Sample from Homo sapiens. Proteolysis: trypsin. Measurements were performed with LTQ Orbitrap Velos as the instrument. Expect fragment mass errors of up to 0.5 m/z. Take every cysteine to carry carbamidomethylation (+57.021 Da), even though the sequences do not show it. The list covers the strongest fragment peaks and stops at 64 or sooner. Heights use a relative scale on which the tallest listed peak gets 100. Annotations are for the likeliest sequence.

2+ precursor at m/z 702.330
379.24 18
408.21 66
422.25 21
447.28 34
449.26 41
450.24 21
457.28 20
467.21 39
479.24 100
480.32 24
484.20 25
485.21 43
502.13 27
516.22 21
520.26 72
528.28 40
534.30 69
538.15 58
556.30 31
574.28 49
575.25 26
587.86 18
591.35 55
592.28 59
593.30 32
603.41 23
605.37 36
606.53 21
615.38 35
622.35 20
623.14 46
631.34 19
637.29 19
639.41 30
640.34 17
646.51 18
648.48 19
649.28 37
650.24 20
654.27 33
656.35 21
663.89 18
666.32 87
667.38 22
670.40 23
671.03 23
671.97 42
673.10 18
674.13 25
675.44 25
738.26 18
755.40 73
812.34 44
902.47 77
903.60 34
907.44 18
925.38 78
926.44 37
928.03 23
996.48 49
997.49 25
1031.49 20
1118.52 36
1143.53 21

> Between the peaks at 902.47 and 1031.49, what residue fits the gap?
The gap is 129.02, which matches glutamate (E), residue mass 129.04.

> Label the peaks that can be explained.
408.21	y3
479.24	y4
592.28	y5
755.40	y6
902.47	y7
1031.49	y8
516.22	y8^2
1118.52	y9
502.13	b5
649.28	b6
812.34	b7
925.38	b8
996.48	b9
1143.53	b10
574.28	y5-H2O
484.20	b5-H2O
631.34	b6-H2O
907.44	b8-H2O
480.32	y4 M+1
650.24	b6 M+1
903.60	y7 M+1
926.44	b8 M+1
997.49	b9 M+1

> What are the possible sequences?
GVESEFYLAM[+15.9949]NK
Conf.: 0.99

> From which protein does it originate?
Fibroblast growth factor 7 (FGF7, P21781), residues 112 to 123.